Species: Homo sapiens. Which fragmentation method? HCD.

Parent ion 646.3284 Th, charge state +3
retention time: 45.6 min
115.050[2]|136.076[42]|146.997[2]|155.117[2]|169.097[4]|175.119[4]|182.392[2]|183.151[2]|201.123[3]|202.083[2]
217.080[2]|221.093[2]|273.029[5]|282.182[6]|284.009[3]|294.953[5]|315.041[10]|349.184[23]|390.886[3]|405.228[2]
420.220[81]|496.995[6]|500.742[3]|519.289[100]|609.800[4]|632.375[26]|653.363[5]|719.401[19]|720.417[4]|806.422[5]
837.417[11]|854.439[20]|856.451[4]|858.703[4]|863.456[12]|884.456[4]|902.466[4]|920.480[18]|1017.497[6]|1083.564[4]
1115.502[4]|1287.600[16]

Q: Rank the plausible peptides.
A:
#1 APIGSLNSNYGGSSLVASSR | 0.99

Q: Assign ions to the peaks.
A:
mz,ion
115.050,internal-GG
136.076,Imm-Y
169.097,b2
175.119,y1
201.123,internal-SL
202.083,internal-NS
221.093,internal-YG
282.182,b3
349.184,y3
420.220,y4
519.289,y5
632.375,y6
653.363,b7
719.401,y7
837.417,b9-NH3
854.439,b9
863.456,y9
902.466,y10-H2O
920.480,y10
1017.497,b10
1287.600,b14-H2O

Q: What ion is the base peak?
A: Peak at m/z 519.289, assigned y5: the last 5 residues (VASSR), charge 1+.

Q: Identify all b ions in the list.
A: b2, b3, b7, b9 and b10.